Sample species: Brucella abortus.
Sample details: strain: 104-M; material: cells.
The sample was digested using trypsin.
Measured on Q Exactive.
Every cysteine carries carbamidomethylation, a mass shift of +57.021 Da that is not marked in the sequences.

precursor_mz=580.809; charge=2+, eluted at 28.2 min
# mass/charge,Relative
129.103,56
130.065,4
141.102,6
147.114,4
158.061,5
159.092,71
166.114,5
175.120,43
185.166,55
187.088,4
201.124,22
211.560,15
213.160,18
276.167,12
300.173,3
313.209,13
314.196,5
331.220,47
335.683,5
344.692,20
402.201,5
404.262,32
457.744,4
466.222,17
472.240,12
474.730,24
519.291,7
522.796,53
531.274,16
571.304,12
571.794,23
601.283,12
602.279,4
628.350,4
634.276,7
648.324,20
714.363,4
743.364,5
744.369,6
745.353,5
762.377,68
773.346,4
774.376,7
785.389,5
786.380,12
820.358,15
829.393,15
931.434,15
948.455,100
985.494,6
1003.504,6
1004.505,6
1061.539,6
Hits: {"VLWNEDTRK": "confident, 99%"}
Chemical formula: C51H81N15O16 | Bond coverage: 7 of 8 | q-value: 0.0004 | From protein: 31 kDa immunogenic protein (bcsP31, P0A3T3) | Protein positions: 281-289 | Taxon: Brucella abortus | Neutral mass: 1159.603 Da
Ions assigned: y1 = 147.11 | y3 = 404.26 | y4 = 519.29 | y5 = 648.32 | y6 = 762.38 | y7 = 948.46 | y7(2+) = 474.73 | y8 = 1061.54 | y8(2+) = 531.27 | b2 = 213.16 | y1-H2O = 129.10 | y6-H2O = 744.37 | y6-NH3 = 745.35 | y7-NH3 = 931.43 | y7-NH3(2+) = 466.22 | a2 = 185.17 | precursor-H2O(2+) = 571.79 | internal-LW = 300.17 | imm(W) = 159.09